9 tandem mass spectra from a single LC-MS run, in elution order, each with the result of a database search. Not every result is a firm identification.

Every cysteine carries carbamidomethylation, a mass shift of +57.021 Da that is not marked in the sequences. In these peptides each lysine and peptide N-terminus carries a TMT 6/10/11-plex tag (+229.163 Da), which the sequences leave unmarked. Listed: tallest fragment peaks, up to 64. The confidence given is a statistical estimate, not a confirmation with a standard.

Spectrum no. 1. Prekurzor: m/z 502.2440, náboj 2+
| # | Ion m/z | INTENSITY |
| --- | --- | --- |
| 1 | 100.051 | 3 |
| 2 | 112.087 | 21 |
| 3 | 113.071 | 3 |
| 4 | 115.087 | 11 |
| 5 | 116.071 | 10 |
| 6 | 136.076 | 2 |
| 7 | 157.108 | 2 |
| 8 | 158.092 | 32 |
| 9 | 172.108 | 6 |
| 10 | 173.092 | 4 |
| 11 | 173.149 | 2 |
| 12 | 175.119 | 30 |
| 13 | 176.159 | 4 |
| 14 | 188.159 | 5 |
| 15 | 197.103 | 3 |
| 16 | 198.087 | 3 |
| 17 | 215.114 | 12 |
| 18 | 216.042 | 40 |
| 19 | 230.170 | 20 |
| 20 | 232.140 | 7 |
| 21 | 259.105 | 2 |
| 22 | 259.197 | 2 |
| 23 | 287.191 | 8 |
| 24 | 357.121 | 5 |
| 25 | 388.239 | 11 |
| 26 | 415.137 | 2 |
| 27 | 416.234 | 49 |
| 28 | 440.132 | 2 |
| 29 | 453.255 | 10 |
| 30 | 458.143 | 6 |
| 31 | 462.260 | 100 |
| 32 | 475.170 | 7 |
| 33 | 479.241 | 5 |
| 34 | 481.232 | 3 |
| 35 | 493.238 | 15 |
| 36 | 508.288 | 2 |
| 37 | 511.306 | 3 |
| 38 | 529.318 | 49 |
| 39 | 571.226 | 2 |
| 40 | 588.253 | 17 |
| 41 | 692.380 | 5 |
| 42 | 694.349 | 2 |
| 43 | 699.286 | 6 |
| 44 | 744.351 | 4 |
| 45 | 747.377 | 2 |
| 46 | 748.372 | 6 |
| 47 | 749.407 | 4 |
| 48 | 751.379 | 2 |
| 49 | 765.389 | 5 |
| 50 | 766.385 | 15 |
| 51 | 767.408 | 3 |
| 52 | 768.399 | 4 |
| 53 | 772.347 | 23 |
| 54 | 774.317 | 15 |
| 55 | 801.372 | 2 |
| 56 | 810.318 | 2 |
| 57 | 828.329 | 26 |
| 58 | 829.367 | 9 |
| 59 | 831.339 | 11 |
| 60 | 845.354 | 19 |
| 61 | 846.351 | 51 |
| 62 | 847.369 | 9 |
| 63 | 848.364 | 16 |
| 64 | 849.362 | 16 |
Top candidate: unknown

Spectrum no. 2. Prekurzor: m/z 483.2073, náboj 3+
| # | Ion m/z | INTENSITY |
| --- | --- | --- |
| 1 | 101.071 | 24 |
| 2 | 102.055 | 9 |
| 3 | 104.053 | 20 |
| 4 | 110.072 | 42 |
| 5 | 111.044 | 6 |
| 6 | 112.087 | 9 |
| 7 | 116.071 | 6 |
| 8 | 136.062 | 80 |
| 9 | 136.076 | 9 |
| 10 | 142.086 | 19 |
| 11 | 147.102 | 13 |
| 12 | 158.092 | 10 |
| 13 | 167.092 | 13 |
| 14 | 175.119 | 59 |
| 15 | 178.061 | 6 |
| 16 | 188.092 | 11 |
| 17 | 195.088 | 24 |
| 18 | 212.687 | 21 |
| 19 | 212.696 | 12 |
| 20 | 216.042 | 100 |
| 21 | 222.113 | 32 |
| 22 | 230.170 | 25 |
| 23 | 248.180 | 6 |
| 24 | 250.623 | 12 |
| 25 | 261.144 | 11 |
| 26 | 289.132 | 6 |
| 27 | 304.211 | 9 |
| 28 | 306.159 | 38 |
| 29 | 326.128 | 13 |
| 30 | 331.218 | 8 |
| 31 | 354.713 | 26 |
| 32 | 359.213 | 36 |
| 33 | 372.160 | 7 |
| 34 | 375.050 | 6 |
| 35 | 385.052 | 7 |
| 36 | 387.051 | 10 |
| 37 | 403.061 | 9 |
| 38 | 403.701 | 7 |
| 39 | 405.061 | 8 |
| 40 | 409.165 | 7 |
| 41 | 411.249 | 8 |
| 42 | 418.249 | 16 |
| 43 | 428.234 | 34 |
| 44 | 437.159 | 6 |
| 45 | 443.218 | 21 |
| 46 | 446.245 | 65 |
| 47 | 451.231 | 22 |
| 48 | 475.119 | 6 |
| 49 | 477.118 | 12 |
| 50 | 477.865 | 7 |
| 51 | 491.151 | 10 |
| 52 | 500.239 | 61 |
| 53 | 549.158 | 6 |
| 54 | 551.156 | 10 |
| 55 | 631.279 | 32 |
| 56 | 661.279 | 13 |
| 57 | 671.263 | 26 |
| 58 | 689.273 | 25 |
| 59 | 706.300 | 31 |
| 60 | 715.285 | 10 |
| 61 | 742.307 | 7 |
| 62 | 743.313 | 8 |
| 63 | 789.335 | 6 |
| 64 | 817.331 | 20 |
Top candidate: ESY[+79.9663]QMGHMR, very high
PTMs: phosphorylation on Y3 | Elemental formula: C54[13C]4H92N16[15N]O20PS2 | Share of listed intensity explained: 66%
Ions assigned: 175.119: y1 | 306.159: y2 | 443.218: y3 | 222.113: y3++ | 500.239: y4 | 250.623: y4++ | 631.279: y5 | 359.213: b1 | 446.245: b2 | 689.273: b3 | 817.331: b4 | 158.092: y1-NH3 | 289.132: y2-NH3 | 742.307: y6-NH3 | 428.234: b2-H2O | 671.263: b3-H2O | 331.218: a1 | 418.249: a2 | 661.279: a3 | 789.335: a4 | 167.092: internal GH-CO | 195.088: internal GH | 326.128: internal MGH | 101.071: Q immonium | 102.055: E immonium | 104.053: M immonium | 110.072: H immonium | 112.087: R-NH3 immonium | 136.076: Y immonium | 216.042: Y(ph) immonium | 230.170: tag ion

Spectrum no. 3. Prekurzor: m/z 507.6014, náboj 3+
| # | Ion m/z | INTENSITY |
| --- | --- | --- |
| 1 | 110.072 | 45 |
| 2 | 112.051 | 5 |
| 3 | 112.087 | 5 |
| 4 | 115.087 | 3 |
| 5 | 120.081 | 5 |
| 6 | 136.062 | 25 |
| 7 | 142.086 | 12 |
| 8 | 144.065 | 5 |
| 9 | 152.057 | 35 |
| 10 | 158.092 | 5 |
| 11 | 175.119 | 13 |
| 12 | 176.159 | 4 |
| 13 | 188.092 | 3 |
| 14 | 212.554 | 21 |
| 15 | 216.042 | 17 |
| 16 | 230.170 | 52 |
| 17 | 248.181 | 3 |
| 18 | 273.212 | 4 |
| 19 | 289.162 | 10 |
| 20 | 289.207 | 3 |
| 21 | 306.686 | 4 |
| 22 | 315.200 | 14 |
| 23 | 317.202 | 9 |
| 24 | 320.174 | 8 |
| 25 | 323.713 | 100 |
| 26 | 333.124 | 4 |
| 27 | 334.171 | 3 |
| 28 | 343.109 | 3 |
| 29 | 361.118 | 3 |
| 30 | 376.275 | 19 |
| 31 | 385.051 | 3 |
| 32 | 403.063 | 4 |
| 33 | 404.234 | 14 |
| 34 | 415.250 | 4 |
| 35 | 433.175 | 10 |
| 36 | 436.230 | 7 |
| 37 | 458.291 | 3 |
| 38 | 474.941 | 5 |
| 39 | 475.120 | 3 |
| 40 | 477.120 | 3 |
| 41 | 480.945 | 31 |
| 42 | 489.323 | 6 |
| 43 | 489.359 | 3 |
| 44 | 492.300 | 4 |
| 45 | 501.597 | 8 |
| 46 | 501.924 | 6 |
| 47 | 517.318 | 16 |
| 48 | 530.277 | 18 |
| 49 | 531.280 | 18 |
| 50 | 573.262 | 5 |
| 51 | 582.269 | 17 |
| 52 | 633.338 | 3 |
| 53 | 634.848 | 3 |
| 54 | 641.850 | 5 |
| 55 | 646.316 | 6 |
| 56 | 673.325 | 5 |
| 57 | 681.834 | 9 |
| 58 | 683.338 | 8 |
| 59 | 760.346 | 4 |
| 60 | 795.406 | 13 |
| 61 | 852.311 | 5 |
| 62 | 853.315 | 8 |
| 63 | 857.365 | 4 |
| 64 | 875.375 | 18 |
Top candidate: SSIY[+79.9663]DNRK, very high
PTMs: phosphorylation on Y4 | Elemental formula: C57[13C]8H108N15[15N]2O22P | Share of listed intensity explained: 42%
Ions assigned: 376.275: y1 | 323.713: y3++ | 317.202: b1 | 404.234: b2 | 517.318: b3 | 760.346: b4 | 875.375: b5 | 573.262: b7++ | 315.200: y3-NH3++ | 857.365: b5-H2O | 289.207: a1 | 489.323: a3 | 474.941: precursor-H3PO4+++ | 501.597: precursor-H2O+++ | 501.924: precursor-NH3+++ | 112.087: R-NH3 immonium | 216.042: Y(ph) immonium | 230.170: tag ion

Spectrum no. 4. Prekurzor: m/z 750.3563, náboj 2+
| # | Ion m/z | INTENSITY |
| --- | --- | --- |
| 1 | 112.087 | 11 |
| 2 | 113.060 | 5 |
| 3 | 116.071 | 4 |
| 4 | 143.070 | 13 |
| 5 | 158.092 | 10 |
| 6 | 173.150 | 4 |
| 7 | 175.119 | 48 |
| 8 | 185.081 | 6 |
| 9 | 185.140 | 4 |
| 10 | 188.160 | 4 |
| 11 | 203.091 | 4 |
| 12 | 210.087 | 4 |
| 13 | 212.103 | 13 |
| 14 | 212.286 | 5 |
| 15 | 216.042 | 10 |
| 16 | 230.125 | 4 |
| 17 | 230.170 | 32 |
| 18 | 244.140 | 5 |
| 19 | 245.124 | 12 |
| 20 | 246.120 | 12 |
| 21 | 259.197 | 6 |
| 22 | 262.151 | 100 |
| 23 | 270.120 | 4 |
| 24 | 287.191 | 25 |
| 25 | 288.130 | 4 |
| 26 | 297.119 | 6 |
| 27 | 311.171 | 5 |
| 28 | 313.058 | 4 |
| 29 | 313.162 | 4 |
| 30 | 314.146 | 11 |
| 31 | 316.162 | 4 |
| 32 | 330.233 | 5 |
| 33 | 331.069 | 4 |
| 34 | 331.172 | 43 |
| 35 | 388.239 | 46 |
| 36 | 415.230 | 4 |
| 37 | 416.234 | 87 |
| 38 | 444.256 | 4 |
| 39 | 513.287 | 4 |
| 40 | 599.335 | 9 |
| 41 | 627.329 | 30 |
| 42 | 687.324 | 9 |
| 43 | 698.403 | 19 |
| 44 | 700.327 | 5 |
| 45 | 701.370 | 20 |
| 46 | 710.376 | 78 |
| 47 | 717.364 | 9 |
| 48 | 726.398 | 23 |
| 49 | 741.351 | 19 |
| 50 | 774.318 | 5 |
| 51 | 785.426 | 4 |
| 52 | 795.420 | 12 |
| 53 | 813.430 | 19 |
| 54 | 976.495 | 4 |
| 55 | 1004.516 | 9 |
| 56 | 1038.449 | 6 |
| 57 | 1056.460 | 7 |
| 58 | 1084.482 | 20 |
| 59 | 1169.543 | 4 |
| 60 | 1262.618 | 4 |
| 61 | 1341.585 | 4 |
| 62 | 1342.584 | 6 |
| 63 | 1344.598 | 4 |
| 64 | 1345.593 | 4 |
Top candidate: unknown

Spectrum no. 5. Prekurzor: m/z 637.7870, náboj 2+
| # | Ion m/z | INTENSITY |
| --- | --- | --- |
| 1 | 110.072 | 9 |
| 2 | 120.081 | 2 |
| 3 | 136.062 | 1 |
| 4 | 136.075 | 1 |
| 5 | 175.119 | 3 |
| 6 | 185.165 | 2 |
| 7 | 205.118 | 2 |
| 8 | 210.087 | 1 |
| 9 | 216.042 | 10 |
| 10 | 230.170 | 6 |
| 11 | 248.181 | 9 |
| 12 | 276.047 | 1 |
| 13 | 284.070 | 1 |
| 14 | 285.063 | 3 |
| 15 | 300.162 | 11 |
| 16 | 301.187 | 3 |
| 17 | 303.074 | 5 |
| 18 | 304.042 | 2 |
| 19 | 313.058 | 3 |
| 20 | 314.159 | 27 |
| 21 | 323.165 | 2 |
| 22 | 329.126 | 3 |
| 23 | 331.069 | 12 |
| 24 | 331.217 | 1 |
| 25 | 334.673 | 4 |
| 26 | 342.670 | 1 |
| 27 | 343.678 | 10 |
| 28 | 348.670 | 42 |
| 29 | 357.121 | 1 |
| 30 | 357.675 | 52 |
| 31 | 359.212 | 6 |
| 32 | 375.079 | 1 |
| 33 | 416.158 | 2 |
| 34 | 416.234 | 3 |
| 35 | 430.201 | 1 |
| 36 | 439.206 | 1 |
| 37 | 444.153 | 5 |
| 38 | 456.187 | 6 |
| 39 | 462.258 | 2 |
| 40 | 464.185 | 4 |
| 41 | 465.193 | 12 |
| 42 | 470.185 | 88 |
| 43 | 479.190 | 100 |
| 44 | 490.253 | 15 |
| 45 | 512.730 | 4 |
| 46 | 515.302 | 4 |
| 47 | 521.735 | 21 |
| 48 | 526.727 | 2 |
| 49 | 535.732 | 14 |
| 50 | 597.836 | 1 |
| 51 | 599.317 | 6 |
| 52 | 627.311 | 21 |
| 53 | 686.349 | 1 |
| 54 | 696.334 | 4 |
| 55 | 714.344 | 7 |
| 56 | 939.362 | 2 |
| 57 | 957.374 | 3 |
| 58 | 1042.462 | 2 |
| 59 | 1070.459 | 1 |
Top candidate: EMHSY[+79.9663]LVS, high
PTMs: phosphorylation on Y5 | Elemental formula: C50[13C]4H85N11[15N]O19PS | Share of listed intensity explained: 76%
Ions assigned: 205.118: y2 | 359.212: b1 | 490.253: b2 | 627.311: b3 | 714.344: b4 | 357.675: b4++ | 957.374: b5 | 479.190: b5++ | 1070.459: b6 | 535.732: b6++ | 696.334: b4-H2O | 348.670: b4-H2O++ | 939.362: b5-H2O | 470.185: b5-H2O++ | 526.727: b6-H2O++ | 331.217: a1 | 462.258: a2 | 599.317: a3 | 686.349: a4 | 1042.462: a6 | 303.074: internal SY[+79.9663]-CO | 313.058: internal SY[+79.9663]-H2O | 329.126: internal Y[+79.9663]L-CO | 331.069: internal SY[+79.9663] | 357.121: internal Y[+79.9663]L | 444.153: internal SY[+79.9663]L | 456.187: internal Y[+79.9663]LV | 110.072: H immonium | 136.075: Y immonium | 216.042: Y(ph) immonium | 230.170: tag ion

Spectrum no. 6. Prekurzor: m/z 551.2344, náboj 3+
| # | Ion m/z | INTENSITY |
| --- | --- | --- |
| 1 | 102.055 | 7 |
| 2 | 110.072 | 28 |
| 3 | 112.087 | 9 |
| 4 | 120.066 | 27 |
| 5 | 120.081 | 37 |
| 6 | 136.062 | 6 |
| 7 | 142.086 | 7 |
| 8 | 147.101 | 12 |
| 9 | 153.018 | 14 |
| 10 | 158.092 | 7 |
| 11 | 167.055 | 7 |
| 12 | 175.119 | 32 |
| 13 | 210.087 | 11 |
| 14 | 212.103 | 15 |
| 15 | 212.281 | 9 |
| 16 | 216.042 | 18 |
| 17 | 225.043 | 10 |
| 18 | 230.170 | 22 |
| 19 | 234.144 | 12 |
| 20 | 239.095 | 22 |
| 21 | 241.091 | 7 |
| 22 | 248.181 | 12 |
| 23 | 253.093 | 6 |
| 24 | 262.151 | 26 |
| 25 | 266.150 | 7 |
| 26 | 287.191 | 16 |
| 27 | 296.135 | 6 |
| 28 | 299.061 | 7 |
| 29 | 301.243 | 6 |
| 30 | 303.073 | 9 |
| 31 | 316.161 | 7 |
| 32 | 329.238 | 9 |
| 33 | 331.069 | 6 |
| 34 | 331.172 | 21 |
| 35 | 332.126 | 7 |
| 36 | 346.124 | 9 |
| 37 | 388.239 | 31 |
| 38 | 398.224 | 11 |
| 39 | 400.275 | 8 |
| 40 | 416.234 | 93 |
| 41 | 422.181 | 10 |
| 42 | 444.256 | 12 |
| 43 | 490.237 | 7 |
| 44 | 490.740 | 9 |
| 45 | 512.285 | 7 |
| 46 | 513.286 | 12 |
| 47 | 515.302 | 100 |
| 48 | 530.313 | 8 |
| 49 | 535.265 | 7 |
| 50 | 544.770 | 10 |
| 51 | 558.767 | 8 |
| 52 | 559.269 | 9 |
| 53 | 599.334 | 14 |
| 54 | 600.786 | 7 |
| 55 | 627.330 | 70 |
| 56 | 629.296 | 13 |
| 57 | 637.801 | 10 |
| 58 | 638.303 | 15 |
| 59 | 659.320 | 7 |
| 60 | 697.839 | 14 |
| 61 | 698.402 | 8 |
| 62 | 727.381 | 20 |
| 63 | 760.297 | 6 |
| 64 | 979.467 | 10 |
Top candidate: not identified

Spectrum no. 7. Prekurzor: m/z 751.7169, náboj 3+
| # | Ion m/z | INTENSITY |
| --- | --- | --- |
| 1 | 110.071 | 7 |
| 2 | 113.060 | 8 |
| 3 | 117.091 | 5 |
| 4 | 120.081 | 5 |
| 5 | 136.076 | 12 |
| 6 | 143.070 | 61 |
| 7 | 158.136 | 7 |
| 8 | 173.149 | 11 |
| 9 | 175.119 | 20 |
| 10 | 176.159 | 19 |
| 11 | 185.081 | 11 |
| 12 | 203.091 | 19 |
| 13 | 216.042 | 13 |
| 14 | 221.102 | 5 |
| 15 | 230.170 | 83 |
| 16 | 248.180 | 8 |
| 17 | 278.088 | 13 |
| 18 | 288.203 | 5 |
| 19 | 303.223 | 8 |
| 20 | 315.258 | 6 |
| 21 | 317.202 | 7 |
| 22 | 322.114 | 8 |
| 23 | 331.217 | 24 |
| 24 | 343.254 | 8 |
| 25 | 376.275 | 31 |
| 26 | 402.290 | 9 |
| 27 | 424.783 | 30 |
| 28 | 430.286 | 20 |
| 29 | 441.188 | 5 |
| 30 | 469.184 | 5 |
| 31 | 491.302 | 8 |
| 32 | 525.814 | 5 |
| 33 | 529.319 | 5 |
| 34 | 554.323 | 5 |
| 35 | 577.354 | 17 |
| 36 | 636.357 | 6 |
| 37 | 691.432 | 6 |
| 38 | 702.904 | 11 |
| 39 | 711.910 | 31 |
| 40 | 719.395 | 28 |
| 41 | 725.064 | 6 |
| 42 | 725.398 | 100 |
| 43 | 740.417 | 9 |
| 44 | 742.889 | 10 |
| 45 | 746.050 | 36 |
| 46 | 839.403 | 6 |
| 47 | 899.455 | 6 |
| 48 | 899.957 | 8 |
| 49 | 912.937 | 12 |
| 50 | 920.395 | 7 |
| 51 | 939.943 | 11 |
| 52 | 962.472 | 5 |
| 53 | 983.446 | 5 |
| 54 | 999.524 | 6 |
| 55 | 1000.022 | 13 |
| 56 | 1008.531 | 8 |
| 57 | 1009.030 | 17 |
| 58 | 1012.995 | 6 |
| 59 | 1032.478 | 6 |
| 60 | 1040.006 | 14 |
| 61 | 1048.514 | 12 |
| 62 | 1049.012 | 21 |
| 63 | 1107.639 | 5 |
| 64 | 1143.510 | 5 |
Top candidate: TVFYY[+79.9663]YGSDKDK, high; TVFY[+79.9663]YYGSDKDK, very low
PTMs: phosphorylation on Y5 | Elemental formula: C94[13C]12H157N17[15N]3O31P | Share of listed intensity explained: 35%
Ions assigned under the best match: 376.275: y1 | 491.302: y2 | 424.783: y3++ | 525.814: y5++ | 1107.639: y6 | 554.323: y6++ | 331.217: b1 | 430.286: b2 | 577.354: b3 | 740.417: b4 | 983.446: b5 | 303.223: a1 | 402.290: a2 | 746.050: precursor-NH3+++ | 120.081: F immonium | 136.076: Y immonium | 216.042: Y(ph) immonium | 230.170: tag ion

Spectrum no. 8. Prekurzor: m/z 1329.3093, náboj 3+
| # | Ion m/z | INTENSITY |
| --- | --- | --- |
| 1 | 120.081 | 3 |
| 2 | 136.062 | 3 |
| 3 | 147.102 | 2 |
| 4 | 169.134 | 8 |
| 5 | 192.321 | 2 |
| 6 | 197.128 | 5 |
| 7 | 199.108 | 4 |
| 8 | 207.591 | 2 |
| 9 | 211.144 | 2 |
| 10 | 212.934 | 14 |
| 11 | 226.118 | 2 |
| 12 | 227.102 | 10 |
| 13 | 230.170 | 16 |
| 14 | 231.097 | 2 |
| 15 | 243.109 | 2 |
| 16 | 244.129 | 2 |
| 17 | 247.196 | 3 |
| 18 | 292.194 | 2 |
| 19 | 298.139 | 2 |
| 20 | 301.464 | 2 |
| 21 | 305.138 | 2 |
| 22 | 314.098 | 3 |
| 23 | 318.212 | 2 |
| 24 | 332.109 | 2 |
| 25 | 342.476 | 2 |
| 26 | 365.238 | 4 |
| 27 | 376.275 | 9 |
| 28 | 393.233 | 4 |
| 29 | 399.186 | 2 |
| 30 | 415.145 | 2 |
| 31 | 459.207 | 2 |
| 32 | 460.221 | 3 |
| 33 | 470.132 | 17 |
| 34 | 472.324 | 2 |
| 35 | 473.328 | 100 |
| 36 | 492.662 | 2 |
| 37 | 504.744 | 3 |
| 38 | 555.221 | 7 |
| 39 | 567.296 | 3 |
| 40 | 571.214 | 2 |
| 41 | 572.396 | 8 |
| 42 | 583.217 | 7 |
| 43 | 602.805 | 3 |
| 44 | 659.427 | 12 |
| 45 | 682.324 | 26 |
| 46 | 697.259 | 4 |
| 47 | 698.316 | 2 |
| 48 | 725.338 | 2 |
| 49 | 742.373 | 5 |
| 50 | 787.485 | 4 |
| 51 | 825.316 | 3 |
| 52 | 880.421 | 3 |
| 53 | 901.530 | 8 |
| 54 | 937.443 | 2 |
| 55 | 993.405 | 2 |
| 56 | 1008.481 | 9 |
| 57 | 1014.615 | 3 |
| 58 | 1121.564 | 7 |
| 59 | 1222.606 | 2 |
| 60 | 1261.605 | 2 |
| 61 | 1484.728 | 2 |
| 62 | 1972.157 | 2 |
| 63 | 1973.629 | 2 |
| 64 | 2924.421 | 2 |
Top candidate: unassigned

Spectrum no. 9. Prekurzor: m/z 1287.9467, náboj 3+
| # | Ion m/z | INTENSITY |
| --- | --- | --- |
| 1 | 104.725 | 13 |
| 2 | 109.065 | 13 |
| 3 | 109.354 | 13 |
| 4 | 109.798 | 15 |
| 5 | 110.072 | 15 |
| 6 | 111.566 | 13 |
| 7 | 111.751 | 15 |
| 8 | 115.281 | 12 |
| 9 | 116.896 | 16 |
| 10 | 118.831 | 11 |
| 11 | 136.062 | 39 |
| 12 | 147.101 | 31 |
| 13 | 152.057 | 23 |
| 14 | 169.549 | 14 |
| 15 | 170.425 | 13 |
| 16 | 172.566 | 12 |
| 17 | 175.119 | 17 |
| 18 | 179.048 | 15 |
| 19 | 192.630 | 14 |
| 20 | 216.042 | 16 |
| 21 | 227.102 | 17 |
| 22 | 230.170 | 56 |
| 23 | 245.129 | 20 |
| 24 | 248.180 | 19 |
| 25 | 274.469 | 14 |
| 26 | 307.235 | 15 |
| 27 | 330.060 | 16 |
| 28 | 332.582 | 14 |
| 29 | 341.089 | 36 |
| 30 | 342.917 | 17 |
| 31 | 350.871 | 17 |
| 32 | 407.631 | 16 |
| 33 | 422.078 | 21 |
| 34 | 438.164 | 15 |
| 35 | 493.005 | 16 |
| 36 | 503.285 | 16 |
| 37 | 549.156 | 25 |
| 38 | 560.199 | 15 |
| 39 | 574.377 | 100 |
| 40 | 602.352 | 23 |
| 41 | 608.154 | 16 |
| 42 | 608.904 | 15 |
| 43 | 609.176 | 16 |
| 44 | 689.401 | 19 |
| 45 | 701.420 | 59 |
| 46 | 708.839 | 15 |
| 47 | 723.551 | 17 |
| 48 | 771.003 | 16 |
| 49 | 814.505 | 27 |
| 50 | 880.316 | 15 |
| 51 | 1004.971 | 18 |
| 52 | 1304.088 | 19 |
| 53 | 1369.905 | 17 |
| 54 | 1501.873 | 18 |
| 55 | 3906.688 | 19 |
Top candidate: LCVVLGPY[+79.9663]GPEWQENPYPFQCTIDDPTK, low; LCVVLGPYGPEWQENPY[+79.9663]PFQCTIDDPTK, very low
Ions assigned under the best match: 574.377: y3 | 689.401: y4 | 503.285: b2 | 602.352: b3 | 701.420: b4 | 814.505: b5 | 216.042: Y(ph) immonium | 230.170: tag ion

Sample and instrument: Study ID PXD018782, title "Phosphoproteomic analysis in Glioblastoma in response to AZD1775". Sample organism: Homo sapiens. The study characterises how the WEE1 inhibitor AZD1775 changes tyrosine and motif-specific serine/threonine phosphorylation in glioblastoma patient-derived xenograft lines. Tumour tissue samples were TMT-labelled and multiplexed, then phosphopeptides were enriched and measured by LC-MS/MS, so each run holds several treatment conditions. Recorded for this sample: strain: patient-derived xenograft line GBM84; material: glioblastoma xenograft tumour tissue; health: glioblastoma; method: TMT10plex labelling. Protease: trypsin. Dissociation method: HCD.